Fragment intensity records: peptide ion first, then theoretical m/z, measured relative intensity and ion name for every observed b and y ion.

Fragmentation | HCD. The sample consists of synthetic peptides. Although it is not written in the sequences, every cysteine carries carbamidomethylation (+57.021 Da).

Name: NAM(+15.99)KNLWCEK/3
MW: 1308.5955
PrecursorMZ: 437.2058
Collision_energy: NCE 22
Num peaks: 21
147.113 8 y1+
186.087 15 b2+
218.597 1 y3++
276.155 5 y2+
288.134 3 b5++
311.636 8 y4++
333.123 3 b3+
344.676 6 b6++
368.178 11 y5++
425.200 1 y6++
436.186 71 y3+
461.218 6 b4+
489.247 16 y7++
562.765 100 y8++
575.261 18 b5+
598.284 71 y9++
622.265 78 y4+
688.345 10 b6+
735.349 11 y5+
849.392 8 y6+
977.487 2 y7+

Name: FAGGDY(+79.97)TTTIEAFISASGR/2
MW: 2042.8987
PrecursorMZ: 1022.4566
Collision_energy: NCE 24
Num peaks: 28
175.119 2 y1+
219.113 4 b2+
232.140 5 y2+
319.172 16 y3+
390.210 18 y4+
448.183 8 b5+
477.242 80 y5+
590.326 34 y6+
691.212 12 b6+
737.394 38 y7+
792.260 12 b7+
808.431 39 y8+
884.893 8 y16++
893.308 7 b8+
913.404 37 y17++
937.474 100 y9+
948.922 8 y18++
994.355 8 b9+
1050.558 37 y10+
1107.439 15 b10+
1151.605 32 y11+
1236.482 12 b11+
1252.653 30 y12+
1307.519 11 b12+
1353.701 21 y13+
1454.588 9 b13+
1567.672 12 b14+
1596.731 3 y14+

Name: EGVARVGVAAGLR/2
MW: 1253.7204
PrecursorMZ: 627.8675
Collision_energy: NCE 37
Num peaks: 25
175.119 92 y1+
187.071 36 b2+
286.140 25 b3+
288.203 4 y2+
345.224 9 y3+
357.177 5 b4+
416.262 11 y4+
420.240 3 b9++
449.783 4 y9++
455.759 2 b10++
485.301 9 y10++
487.299 24 y5+
513.278 17 b5+
534.835 4 y11++
563.346 100 y12++
586.367 12 y6+
643.389 90 y7+
669.368 6 b7+
742.457 76 y8+
768.436 12 b8+
839.473 22 b9+
910.510 15 b10+
967.532 47 b11+
969.595 3 y10+
1080.616 19 b12+

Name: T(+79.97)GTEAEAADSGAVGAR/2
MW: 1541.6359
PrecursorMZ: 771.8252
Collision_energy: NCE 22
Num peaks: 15
175.119 13 y1+
303.178 35 y3+
340.090 15 b3+
469.133 13 b4+
530.305 23 y6+
540.170 24 b5+
617.337 21 y7+
669.213 34 b6+
732.363 62 y8+
803.401 77 y9+
811.287 15 b8+
874.438 100 y10+
1003.480 92 y11+
1074.517 71 y12+
1203.560 30 y13+

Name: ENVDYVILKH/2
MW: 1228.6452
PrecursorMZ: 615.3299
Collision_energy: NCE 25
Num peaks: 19
156.077 100 y1+
244.093 55 b2+
284.172 26 y2+
343.161 14 b3+
386.739 7 y6++
397.256 28 y3+
444.253 7 y7++
458.188 12 b4+
493.787 28 y8++
510.340 41 y4+
550.809 11 y9++
609.408 33 y5+
621.251 13 b5+
720.320 10 b6+
772.472 46 y6+
833.404 9 b7+
887.499 86 y7+
946.488 12 b8+
986.567 34 y8+

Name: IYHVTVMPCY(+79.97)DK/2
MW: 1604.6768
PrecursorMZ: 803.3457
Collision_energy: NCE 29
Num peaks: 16
147.113 7 y1+
277.155 3 b2+
414.214 79 b3+
505.169 4 y3+
513.282 38 b4+
614.330 11 b5+
665.272 92 y10++
713.398 19 b6+
746.804 19 y11++
762.253 94 y5+
844.439 12 b7+
893.293 53 y6+
992.362 22 y7+
1093.409 100 y8+
1192.478 54 y9+
1329.537 12 y10+

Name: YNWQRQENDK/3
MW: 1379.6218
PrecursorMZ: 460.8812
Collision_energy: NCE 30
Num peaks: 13
147.113 23 y1+
262.140 15 y2+
278.114 17 b2+
376.183 11 y3+
395.196 17 y6++
459.225 30 y7++
464.193 4 b3+
505.225 6 y4+
552.265 94 y8++
609.286 100 y9++
633.284 6 y5+
789.385 8 y6+
917.444 9 y7+